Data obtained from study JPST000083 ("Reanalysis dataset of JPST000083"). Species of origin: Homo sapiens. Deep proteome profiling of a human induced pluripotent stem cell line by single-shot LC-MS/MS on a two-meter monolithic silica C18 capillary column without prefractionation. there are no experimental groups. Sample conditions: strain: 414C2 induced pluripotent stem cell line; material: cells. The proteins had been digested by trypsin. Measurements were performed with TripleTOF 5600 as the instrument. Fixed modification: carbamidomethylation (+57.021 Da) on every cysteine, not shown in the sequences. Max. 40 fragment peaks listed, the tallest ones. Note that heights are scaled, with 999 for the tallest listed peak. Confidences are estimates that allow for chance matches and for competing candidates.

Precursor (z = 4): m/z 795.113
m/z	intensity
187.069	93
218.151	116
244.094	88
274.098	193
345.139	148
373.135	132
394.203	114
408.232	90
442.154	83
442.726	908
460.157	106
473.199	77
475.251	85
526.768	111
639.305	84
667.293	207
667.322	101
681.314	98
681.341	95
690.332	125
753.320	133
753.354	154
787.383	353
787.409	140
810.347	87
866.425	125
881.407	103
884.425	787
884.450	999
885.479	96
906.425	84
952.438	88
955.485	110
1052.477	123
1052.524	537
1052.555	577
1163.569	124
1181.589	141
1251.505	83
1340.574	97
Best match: GEGESPPVNGTDEAAGATGDAIEPAPPSQGAEAK
Certainty: highly likely
Lower-ranked matches: none
Modified residues: none
Chemical formula: C131H205N37O55
Calculated mass: 3176.4382 Da
Share of listed intensity explained: 59%
Backbone bonds with an ion: 13 of 33
Protein: MARCKS-related protein (MARCKSL1, P49006)
Position in protein: 44-77
Measured neutral mass: 3176.423 Da
Peak assignments:
187.069	93	b2
218.151	116	y2
244.094	88	b3
274.098	193	?
345.139	148	a4
373.135	132	b4
394.203	114	y8++
408.232	90	?
442.154	83	b5-H2O
442.726	908	y9++
460.157	106	?
473.199	77	?
475.251	85	y5
526.768	111	y11++
639.305	84	?
667.293	207	?
667.322	101	?
681.314	98	?
681.341	95	?
690.332	125	y7
753.320	133	?
753.354	154	b8
787.383	353	y8
787.409	140	?
810.347	87	?
866.425	125	y9-H2O
881.407	103	?
884.425	787	?
884.450	999	y9
885.479	96	?
906.425	84	?
952.438	88	?
955.485	110	y10
1052.477	123	?
1052.524	537	y11
1052.555	577	?
1163.569	124	y12-H2O
1181.589	141	y12
1251.505	83	b13-H2O
1340.574	97	b14